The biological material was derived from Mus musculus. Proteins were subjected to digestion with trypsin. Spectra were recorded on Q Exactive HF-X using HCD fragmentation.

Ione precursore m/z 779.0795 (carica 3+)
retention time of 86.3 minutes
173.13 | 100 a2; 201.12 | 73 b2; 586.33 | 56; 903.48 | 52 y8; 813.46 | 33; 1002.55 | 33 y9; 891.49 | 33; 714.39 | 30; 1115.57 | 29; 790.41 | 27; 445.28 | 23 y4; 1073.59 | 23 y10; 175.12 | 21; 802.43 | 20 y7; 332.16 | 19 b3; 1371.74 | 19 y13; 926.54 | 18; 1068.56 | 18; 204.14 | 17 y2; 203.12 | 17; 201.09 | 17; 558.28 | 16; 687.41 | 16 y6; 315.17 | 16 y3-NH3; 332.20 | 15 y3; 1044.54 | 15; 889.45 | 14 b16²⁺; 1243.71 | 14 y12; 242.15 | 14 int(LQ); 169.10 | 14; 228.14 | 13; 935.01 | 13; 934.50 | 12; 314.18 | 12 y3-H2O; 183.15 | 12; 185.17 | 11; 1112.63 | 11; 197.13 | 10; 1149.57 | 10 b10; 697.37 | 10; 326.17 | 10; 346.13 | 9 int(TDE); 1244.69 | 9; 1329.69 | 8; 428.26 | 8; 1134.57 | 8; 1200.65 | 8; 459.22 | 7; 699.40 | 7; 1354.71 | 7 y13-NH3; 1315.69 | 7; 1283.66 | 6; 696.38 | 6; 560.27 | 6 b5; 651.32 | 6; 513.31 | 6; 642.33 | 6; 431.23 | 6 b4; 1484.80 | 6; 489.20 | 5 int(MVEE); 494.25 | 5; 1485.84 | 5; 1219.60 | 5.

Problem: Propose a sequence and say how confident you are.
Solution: TVMVEEFKQGLAVTDEILQGK (confident)

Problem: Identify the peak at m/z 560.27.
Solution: The peak at m/z 560.27 comes from b5, that is, the first 5 residues (TVMVE), charge 1+.

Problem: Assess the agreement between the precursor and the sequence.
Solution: Since the calculated m/z is 779.0786, the error works out to +1.1 ppm.